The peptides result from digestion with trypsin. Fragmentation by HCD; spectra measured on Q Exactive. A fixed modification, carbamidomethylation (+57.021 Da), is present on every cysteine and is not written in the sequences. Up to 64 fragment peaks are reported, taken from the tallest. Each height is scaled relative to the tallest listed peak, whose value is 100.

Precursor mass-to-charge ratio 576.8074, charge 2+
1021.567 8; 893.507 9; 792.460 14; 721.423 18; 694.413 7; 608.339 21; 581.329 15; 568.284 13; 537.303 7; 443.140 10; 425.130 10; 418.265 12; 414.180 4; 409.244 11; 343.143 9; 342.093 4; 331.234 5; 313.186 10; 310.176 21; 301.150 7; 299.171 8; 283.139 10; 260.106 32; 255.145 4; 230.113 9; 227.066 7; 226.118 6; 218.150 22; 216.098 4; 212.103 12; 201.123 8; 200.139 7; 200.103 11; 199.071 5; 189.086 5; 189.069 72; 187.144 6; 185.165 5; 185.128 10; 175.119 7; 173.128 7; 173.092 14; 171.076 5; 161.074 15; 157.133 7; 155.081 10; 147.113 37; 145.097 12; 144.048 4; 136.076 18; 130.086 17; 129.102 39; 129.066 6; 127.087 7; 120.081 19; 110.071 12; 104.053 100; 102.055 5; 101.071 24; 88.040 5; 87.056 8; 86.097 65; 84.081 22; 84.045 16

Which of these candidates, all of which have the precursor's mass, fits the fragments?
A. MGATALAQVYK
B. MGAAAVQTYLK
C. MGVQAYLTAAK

Answer: A

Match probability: 99%
Peaks accounted for: 84.05 = Imm-Q-NH3 | 84.08 = Imm-K-NH3 | 86.10 = Imm-L/I | 101.07 = Imm-Q | 104.05 = Imm-M | 129.07 = internal GA | 129.10 = y1-H2O | 130.09 = y1-NH3 | 136.08 = Imm-Y | 145.10 = internal AT-CO | 147.11 = y1 | 155.08 = internal AT-H2O | 157.13 = internal AL-CO | 161.07 = a2 | 173.09 = internal AT | 185.13 = internal AL | 189.07 = b2 | 200.10 = internal AQ | 212.10 = internal GAT-H2O | 230.11 = internal GAT | 260.11 = b3 | 299.17 = internal AQV | 301.15 = internal GATA | 310.18 = y2 | 313.19 = internal LAQ | 343.14 = b4-H2O | 409.24 = y3 | 414.18 = b5-H2O | 537.30 = y4 | 608.34 = y5 | 721.42 = y6 | 792.46 = y7 | 893.51 = y8 | 1021.57 = y10
Apparently also in the isolation window: QDDTLYSIAK (2+, m/z 577.29): 218.15 = y2 | 331.23 = y3 | 418.27 = y4 | 581.33 = y5 | 694.41 = y6